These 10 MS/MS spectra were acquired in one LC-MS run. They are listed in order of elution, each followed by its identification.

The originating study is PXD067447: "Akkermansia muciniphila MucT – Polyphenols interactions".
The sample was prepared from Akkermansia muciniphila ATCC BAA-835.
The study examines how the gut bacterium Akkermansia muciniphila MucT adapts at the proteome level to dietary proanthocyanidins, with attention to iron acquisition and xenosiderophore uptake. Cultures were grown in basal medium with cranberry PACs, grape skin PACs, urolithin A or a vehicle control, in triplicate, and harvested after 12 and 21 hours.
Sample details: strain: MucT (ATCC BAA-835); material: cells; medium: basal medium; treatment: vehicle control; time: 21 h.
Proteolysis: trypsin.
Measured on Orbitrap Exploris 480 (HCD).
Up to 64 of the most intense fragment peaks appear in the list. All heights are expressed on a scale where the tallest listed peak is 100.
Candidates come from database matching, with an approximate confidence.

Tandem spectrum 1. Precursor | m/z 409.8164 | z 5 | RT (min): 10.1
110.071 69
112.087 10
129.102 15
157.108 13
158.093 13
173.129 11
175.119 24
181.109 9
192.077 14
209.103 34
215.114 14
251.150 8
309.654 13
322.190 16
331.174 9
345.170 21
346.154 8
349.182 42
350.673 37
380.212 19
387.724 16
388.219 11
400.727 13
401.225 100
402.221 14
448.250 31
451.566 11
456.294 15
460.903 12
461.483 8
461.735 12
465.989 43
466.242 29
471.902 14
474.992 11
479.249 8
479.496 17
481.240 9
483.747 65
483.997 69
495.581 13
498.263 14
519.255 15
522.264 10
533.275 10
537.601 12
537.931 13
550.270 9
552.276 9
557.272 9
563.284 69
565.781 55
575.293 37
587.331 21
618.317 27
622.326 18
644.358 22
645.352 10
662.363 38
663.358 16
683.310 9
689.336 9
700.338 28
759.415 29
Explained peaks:
175.119	y_1
349.182	y_3
448.250	y_4
563.284	y_5
700.338	y_6
350.673	y_6++
522.264	y_9++
565.781	y_10++
622.326	y_11++
460.903	y_12+++
537.601	y_14+++
575.293	y_15+++
322.190	b_3
533.275	b_14+++
157.108	y_1-H2O
158.093	y_1-NH3
331.174	y_3-H2O
683.310	y_6-NH3
557.272	y_10-NH3++
481.240	HLTE internal
110.071	imm(H)
112.087	imm(R-NH3)
537.931	y_14+++ M+1
Candidates, best first:
* IAHLTEHLSTNKHDVSSR (confident, 99%)
Bond coverage: 11 of 17
Taxon: Akkermansia muciniphila
Order not fixed by the main ion series: I1-H3, T5-E6, T10-K12
Another precursor seems to contribute: RVTVMGR/2 at m/z 409.74, with b_4 456.294, b_5 587.331, b_6 644.358, y_6 662.363

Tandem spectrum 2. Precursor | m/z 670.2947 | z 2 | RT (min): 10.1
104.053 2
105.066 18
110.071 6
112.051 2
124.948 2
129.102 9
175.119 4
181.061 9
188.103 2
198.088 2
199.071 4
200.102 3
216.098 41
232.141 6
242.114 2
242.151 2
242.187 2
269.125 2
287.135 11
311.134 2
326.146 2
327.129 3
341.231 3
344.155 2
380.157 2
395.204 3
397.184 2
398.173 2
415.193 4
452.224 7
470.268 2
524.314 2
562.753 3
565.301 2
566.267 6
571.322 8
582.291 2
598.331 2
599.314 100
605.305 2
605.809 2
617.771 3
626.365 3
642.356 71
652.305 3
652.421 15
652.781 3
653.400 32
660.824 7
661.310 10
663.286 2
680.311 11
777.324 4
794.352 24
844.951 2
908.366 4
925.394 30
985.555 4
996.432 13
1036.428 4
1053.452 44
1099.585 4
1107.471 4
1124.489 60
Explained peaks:
175.119	y_1
232.141	y_2
395.204	y_3
452.224	y_4
566.267	y_5
680.311	y_6
794.352	y_7
925.394	y_8
996.432	y_9
1053.452	y_10
1124.489	y_11
562.753	y_11++
216.098	b_2
287.135	b_3
344.155	b_4
415.193	b_5
663.286	y_6-NH3
777.324	y_7-NH3
908.366	y_8-NH3
1036.428	y_10-NH3
1107.471	y_11-NH3
198.088	b_2-H2O
199.071	b_2-NH3
269.125	b_3-H2O
326.146	b_4-H2O
327.129	b_4-NH3
397.184	b_5-H2O
188.103	a_2
200.102	QA internal
104.053	imm(M)
Candidates, best first:
* SQAGAMNNNGYGR (confident, 99%)
Bond coverage: 11 of 12
Taxon: Akkermansia muciniphila
Order not fixed by the main ion series: S1-Q2

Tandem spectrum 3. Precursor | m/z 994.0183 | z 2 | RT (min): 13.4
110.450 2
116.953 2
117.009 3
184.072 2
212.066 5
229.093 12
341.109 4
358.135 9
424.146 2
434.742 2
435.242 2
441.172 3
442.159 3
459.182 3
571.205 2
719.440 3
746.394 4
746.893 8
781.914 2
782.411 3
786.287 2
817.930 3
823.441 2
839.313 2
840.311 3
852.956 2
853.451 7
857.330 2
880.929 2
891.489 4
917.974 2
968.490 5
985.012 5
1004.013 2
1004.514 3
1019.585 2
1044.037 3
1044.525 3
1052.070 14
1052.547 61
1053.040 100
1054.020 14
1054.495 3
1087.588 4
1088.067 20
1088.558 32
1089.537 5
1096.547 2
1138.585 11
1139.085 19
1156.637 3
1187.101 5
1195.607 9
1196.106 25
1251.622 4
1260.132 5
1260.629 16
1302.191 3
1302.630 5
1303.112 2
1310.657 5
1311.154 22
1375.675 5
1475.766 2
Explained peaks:
719.440	y_6
891.489	y_8
1019.585	y_9
1156.637	y_10
880.929	y_15++
1096.547	b_9
985.012	p-H2O++
Candidates, best first:
* ILDEMQTHKGDTTLKTR (fairly confident, 90%)
Bond coverage: 5 of 16
Taxon: Akkermansia muciniphila
Order not fixed by the main ion series: D3-T7, G10-D11, T12-R17

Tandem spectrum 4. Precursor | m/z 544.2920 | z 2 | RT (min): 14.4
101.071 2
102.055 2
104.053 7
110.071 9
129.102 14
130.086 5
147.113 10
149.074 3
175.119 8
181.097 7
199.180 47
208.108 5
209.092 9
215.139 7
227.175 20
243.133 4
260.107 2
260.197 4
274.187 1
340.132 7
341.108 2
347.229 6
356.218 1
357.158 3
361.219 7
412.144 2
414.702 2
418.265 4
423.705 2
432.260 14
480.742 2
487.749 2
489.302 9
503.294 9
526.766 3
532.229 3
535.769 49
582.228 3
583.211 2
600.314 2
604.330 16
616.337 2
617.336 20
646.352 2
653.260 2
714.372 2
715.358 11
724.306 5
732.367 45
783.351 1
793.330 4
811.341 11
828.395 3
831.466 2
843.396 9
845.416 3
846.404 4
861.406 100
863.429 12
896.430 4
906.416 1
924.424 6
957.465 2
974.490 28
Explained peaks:
175.119	y_1
274.187	y_2
361.219	y_3
432.260	y_4
503.294	y_5
617.336	y_6
732.367	y_7
861.406	y_8
974.490	y_9
487.749	y_9++
227.175	b_2
356.218	b_3
600.314	y_6-NH3
843.396	y_8-H2O
957.465	y_9-NH3
896.430	b_9-NH3
199.180	a_2
215.139	LE-CO internal
243.133	LE internal
102.055	imm(E)
Candidates, best first:
* ILEDNAASVR (confident, 99%)
Bond coverage: 9 of 9
Taxon: Akkermansia muciniphila
Order not fixed by the main ion series: none
Another precursor seems to contribute: QPMQDAASLK/2 at m/z 544.77, with y_1 147.113, y_2 260.197, y_3 347.229, b_3 357.158, y_4 418.265, y_5 489.302, y_6 604.330, y_8 863.429

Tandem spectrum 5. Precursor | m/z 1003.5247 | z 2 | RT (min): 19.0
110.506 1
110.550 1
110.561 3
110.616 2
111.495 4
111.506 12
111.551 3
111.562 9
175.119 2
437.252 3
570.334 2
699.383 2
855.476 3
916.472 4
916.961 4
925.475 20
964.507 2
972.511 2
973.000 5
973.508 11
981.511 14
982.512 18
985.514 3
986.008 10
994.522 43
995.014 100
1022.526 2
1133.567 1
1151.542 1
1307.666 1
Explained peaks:
175.119	y_1
437.252	y_3
1022.526	y_8
1307.666	y_10
570.334	b_5
699.383	b_6
855.476	b_7
916.472	b_15++
1133.567	y_9-H2O
994.522	p-H2O++
995.014	p-NH3++
Candidates, best first:
* QTAIRERENQLTEVYR (fairly confident, 90%)
Bond coverage: 6 of 15
Taxon: Akkermansia muciniphila
Order not fixed by the main ion series: Q1-R5, N9-E13, V14-Y15

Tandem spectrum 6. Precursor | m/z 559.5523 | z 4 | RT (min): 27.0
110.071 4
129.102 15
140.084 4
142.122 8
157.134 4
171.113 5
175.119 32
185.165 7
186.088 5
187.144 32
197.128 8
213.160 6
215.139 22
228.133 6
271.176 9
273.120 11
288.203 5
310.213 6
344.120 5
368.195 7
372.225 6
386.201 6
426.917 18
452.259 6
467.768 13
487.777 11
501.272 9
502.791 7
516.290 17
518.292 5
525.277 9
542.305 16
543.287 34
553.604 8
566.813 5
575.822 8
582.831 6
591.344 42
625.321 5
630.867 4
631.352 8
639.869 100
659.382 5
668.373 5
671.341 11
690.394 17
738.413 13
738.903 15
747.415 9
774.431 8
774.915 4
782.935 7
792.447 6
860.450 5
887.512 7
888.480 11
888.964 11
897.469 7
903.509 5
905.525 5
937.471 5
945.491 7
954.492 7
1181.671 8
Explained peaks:
501.272	y_4
1181.671	y_9
591.344	y_9++
639.869	y_10++
426.917	y_10+++
690.394	y_11++
747.415	y_12++
782.935	y_13++
897.469	y_16++
954.492	y_17++
215.139	b_2
671.341	b_7
129.102	y_1-H2O
386.201	y_3-H2O
582.831	y_9-NH3++
630.867	y_10-H2O++
631.352	y_10-NH3++
738.413	y_12-H2O++
738.903	y_12-NH3++
860.450	y_15-NH3++
888.964	y_16-NH3++
945.491	y_17-H2O++
197.128	b_2-H2O
310.213	b_3-H2O
187.144	a_2
186.088	AN internal
228.133	LN internal
344.120	NGGD internal
Candidates, best first:
* LTLNGGDANTPPWLRKPEQK (fairly confident, 90%)
Bond coverage: 9 of 19
Taxon: Akkermansia muciniphila
Order not fixed by the main ion series: L1-T2, G5-D7, P12-K16, P17-K20

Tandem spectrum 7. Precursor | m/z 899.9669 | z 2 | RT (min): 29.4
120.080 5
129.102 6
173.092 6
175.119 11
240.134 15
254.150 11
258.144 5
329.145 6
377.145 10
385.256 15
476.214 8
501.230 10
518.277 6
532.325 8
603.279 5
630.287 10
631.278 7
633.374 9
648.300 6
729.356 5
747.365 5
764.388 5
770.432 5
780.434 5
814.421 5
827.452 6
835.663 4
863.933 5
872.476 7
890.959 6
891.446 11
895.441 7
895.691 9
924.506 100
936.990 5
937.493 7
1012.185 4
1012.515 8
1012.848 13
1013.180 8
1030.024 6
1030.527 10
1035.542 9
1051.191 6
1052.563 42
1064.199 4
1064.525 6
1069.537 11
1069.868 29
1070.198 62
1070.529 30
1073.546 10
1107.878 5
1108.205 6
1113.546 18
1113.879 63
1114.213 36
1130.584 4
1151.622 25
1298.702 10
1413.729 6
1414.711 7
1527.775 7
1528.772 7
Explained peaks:
175.119	y_1
385.256	y_3
532.325	y_4
633.374	y_5
770.432	y_6
827.452	y_7
924.506	y_8
1052.563	y_9
1151.622	y_10
1298.702	y_11
1413.729	y_12
1527.775	y_13
764.388	y_13++
173.092	b_2
501.230	b_5
648.300	b_6
747.365	b_7
1035.542	y_9-NH3
518.277	y_9-NH3++
254.150	b_3-H2O
630.287	b_6-H2O
631.278	b_6-NH3
729.356	b_7-H2O
890.959	p-H2O++
891.446	p-NH3++
329.145	VND internal
377.145	NDF internal
476.214	VNDF internal
120.080	imm(F)
1528.772	y_13 M+1
Candidates, best first:
* ATVNDFVQPGHTFPLR (confident, 99%)
Bond coverage: 13 of 15
Taxon: Akkermansia muciniphila
Order not fixed by the main ion series: A1-T2, P14-L15

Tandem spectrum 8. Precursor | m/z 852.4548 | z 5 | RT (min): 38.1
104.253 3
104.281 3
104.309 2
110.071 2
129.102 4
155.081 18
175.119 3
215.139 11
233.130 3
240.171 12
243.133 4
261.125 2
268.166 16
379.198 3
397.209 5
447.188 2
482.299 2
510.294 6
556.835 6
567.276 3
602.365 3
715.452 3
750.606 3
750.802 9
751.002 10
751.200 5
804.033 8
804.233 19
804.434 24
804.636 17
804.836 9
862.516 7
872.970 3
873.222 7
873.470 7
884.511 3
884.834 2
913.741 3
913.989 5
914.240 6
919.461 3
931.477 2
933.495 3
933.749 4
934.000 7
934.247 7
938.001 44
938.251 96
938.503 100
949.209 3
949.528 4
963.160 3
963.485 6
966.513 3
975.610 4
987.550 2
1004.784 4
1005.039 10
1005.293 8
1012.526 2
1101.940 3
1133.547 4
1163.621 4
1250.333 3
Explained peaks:
175.119	y_1
602.365	y_5
715.452	y_6
862.516	y_7
975.610	y_8
556.835	y_9++
884.511	y_22+++
949.209	y_24+++
987.550	y_25+++
1163.621	y_30+++
1250.333	y_32+++
804.033	y_35^5
243.133	b_2
397.209	b_4
510.294	b_5
379.198	b_4-H2O
215.139	a_2
482.299	a_5
110.071	imm(H)
804.233	y_35^5 M+1
804.434	y_35^5 M+2
804.636	y_35^5 M+3
Candidates, best first:
* ELPGIPYGEQDVDGHVLVNDLERPVFEKHLFLAEVKR (fairly confident, 90%)
Bond coverage: 13 of 36
Taxon: Akkermansia muciniphila
Order not fixed by the main ion series: E1-L2, P3-G4, P6-Y7, G8-V12, G14-H15, V16-K28, A33-K36

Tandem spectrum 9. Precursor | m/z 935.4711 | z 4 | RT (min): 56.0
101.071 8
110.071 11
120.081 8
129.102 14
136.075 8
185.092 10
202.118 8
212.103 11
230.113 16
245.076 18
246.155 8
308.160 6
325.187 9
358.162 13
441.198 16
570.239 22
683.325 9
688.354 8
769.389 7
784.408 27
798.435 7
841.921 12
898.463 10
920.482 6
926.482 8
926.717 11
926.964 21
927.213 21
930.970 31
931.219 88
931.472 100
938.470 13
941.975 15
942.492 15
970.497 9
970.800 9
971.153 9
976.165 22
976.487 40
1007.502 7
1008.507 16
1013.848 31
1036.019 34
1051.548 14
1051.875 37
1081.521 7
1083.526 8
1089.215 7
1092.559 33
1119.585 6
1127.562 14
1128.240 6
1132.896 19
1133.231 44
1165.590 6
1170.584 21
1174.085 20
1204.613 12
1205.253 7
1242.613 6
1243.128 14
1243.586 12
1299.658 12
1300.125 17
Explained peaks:
246.155	y_2
784.408	y_14++
841.921	y_15++
898.463	y_16++
941.975	y_17++
1007.502	y_18++
1036.019	y_19++
1092.559	y_20++
1174.085	y_21++
1242.613	y_22++
1013.848	y_27+++
1051.548	y_28+++
1132.896	y_30+++
230.113	b_2
212.103	b_2-H2O
325.187	b_3-H2O
441.198	b_4-NH3
570.239	b_5-NH3
683.325	b_6-NH3
688.354	b_12-NH3++
769.389	b_13-H2O++
101.071	a_1
202.118	a_2
930.970	p-H2O++++
931.219	p-NH3++++
245.076	DE internal
358.162	IDE internal
110.071	imm(H)
136.075	imm(Y)
931.472	p-NH3++++ M+1
1051.875	y_28+++ M+1
1133.231	y_30+++ M+1
Candidates, best first:
* QTIDELLNTINHYLGMSIDLGRAPTPEEIEEAR (confident, 99%)
Bond coverage: 14 of 32
Taxon: Akkermansia muciniphila
Order not fixed by the main ion series: Q1-T2, D4-E5, L7-N11, L20-E31, A32-R33

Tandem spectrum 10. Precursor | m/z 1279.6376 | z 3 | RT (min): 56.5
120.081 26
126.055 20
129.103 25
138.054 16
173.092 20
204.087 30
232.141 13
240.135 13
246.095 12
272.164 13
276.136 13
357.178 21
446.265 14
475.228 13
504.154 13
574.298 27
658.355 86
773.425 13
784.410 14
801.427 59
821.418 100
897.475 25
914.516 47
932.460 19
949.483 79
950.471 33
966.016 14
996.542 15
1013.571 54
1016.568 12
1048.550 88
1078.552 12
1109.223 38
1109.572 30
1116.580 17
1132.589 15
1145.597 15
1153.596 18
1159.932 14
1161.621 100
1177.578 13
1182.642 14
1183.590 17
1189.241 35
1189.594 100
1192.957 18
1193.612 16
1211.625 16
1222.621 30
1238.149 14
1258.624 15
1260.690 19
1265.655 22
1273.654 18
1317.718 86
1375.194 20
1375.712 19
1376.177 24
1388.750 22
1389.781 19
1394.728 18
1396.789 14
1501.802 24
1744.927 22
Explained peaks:
232.141	y_2
446.265	y_4
658.355	y_6
821.418	y_7
949.483	y_8
1048.550	y_9
1161.621	y_10
1260.690	y_11
1317.718	y_12
1388.750	y_13
1744.927	y_17
475.228	b_5
574.298	b_6
801.427	b_8
914.516	b_9
1013.571	b_10
932.460	y_8-NH3
1222.621	y_24-H2O++
784.410	b_8-NH3
897.475	b_9-NH3
996.542	b_10-NH3
1273.654	p-H2O+++
276.136	FQ internal
357.178	IGAD internal
120.081	imm(F)
Candidates, best first:
* AAFQGVNIIVGDCSSFDPASIGADLAGVLVQYPDTLGR (fairly confident, 90%)
Bond coverage: 16 of 37
Taxon: Akkermansia muciniphila
Order not fixed by the main ion series: A1-G5, N7-I8, G11-I21, G22-L25, P33-D34, T35-L36, G37-R38